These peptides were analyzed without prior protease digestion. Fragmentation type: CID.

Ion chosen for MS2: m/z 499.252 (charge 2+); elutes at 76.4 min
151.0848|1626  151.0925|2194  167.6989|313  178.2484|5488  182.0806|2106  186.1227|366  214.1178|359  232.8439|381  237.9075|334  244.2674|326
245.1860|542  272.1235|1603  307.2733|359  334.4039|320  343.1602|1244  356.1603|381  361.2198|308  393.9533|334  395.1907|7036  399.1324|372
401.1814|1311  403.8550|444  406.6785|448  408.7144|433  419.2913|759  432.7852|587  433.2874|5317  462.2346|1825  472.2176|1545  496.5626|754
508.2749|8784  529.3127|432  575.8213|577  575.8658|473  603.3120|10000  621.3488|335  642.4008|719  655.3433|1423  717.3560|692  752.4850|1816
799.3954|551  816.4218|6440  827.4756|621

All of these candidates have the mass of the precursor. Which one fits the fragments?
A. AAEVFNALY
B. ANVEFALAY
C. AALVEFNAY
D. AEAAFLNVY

Result: D, AEAAFLNVY.

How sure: 99%
Peak assignments:
y1: 182.0806
internal NV-CO: 186.1227
internal NV: 214.1178
b3: 272.1235
b4: 343.1602
y3: 395.1907
b5-H2O: 472.2176
y4: 508.2749
b6: 603.3120
y5: 655.3433
b7: 717.3560
b8-NH3: 799.3954
b8: 816.4218